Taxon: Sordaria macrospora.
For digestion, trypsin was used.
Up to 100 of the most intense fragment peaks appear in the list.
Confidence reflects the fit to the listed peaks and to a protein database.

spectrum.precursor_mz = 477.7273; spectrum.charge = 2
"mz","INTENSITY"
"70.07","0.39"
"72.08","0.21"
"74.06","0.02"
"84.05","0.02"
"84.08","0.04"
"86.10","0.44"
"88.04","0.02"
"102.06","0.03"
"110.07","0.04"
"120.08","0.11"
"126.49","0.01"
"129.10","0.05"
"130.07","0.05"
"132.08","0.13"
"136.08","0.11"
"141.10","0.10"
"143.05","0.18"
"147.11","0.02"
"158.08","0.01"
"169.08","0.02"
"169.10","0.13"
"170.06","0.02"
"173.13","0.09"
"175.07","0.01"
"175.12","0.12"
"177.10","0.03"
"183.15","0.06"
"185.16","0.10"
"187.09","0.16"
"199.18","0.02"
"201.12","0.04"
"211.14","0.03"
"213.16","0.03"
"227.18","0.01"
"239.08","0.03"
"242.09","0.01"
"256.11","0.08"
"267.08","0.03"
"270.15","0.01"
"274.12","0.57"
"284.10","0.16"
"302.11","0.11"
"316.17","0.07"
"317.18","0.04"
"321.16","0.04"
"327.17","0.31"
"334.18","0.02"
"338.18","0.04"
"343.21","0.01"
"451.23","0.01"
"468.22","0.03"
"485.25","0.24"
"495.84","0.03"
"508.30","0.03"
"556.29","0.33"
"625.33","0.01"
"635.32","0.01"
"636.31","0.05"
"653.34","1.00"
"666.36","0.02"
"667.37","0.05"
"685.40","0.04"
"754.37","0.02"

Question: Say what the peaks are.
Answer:
y1 +R	175.12
y2 +Y	338.18
y3 +F	485.25
y4 +A	556.29
y5 +P	653.34
y5²⁺	327.17
b2 +DW	302.11
y2-NH3	321.16
y3-NH3	468.22
y5-NH3	636.31
b2-H2O	284.10
a1	88.04
a2	274.12
internal PA-CO	141.10
internal PA	169.10
internal PAF	316.17
imm P	70.07
imm F	120.08
imm Y	136.08

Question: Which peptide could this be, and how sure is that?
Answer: DWPAFYR
Match confidence: 99%

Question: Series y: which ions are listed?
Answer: y1, y2, y3, y4 and y5.

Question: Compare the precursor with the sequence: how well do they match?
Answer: Calculated m/z: 477.7271; error: +0.5 ppm.

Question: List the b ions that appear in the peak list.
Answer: b2.